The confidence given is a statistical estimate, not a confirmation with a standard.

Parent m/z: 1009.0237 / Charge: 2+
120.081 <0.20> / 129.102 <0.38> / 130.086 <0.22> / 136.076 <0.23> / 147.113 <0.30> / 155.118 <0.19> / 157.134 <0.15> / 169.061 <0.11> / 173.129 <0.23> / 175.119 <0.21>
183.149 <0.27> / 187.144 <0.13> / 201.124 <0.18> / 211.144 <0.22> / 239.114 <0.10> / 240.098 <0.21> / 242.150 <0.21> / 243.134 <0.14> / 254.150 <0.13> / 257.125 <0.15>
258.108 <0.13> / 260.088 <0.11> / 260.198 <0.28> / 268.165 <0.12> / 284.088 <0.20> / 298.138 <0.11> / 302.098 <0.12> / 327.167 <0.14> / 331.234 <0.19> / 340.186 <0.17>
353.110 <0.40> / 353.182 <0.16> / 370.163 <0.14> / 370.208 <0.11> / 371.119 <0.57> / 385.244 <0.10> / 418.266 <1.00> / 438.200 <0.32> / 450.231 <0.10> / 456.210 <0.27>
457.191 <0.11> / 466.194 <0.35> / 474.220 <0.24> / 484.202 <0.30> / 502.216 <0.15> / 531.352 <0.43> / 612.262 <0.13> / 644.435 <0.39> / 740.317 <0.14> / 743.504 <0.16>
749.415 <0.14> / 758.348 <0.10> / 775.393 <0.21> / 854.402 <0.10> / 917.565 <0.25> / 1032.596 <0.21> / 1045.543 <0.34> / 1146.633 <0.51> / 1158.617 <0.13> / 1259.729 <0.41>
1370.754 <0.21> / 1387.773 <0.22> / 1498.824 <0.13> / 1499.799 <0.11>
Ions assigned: 129.102 [y1-H2O]; 130.086 [y1-NH3]; 147.113 [y1]; 169.061 [b2-H2O]; 173.129 [internal-SL-CO]; 201.124 [internal-SL]; 242.150 [internal-LQ]; 257.125 [internal-QQ]; 260.088 [internal-GDS]; 260.198 [y2]; 284.088 [b3-H2O]; 302.098 [b3]; 331.234 [y3]; 370.208 [internal-LQQ]; 371.119 [b4-H2O]; 385.244 [internal-IISA]; 418.266 [y4]; 474.220 [a5]; 484.202 [b5-H2O]; 502.216 [b5]; 531.352 [y5]; 612.262 [b6-H2O]; 644.435 [y6]; 740.317 [b7-H2O]; 743.504 [y7]; 749.415 [y14-H2O^2]; 854.402 [b8-NH3]; 917.565 [y9]; 1032.596 [y10]; 1146.633 [y11]; 1259.729 [y12]; 1370.754 [y13-NH3]; 1387.773 [y13]; 1498.824 [y14-NH3]
Leading candidate: EGDSLQQLNDSSVIISALK (secure)
Modifications: none
Calculated mass: 2016.0375 Da
Precursor mass error: -2.3 ppm
Explained intensity: 60%
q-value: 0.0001
Protein match: Prostaglandin E synthase 2 (Ptges2, Q8BWM0)
Residues: 154-172
Stretches of unproven order: E1-D3, S4-L5

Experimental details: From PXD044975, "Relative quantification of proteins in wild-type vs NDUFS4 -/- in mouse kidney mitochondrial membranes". The sample material stems from Mus musculus. Experimental condition: material: kidney mitochondrial membranes; genotype: Ndufs4 knockout (-/-); health: Leigh syndrome model; time: age 4-5 weeks. Protease used: trypsin. Spectra from Q Exactive HF, fragmentation method HCD.